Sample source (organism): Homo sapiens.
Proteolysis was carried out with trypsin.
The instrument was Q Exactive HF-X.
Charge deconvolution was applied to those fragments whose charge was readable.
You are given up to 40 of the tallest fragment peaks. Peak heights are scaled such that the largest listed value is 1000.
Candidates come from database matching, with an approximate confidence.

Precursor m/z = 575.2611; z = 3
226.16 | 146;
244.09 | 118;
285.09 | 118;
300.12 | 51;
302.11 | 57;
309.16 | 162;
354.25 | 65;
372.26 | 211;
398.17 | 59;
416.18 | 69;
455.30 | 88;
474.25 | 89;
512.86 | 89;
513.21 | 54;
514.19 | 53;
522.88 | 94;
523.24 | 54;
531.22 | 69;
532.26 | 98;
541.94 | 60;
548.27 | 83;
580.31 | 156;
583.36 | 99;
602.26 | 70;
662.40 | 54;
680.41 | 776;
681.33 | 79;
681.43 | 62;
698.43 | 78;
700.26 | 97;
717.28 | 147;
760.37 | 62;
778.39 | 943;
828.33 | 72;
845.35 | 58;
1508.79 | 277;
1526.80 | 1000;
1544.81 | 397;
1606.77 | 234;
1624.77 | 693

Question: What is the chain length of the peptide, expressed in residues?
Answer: It has 15 residues.

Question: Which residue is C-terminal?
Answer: It is lysine (K).

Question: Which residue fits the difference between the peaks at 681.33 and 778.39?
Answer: It works out to 97.06, which fits proline (P) (residue mass 97.05).

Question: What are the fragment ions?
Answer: 372.26 -> y3 +PKK, 681.33 -> y6 +GAT[Phospho], 778.39 -> y7 +P, 302.11 -> b2 +WD, 531.22 -> b4 +QT, 602.26 -> b5 +A, 717.28 -> b6 +D, 845.35 -> b7 +Q, 354.25 -> y3-H2O, 455.30 -> y4-H3PO4, 583.36 -> y6-H3PO4, 680.41 -> y7-H3PO4, 760.37 -> y7-H2O, 513.21 -> b4-H2O, 514.19 -> b4-NH3, 700.26 -> b6-NH3, 828.33 -> b7-NH3, 226.16 -> internal PK, 244.09 -> internal DQ, 416.18 -> internal DQTA

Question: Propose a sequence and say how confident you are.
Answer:
1) WDQTADQTPGAT[Phospho]PKK (confidence 99%)

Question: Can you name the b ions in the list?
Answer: b2, b4, b5, b6 and b7.

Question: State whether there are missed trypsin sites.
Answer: Total missed: 1 (after K14).

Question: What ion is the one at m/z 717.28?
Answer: That's b6 at m/z 717.28, in other words the first 6 residues (WDQTAD), charge 1+.

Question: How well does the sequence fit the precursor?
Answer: Calc. m/z 575.2611, error 0.0 ppm.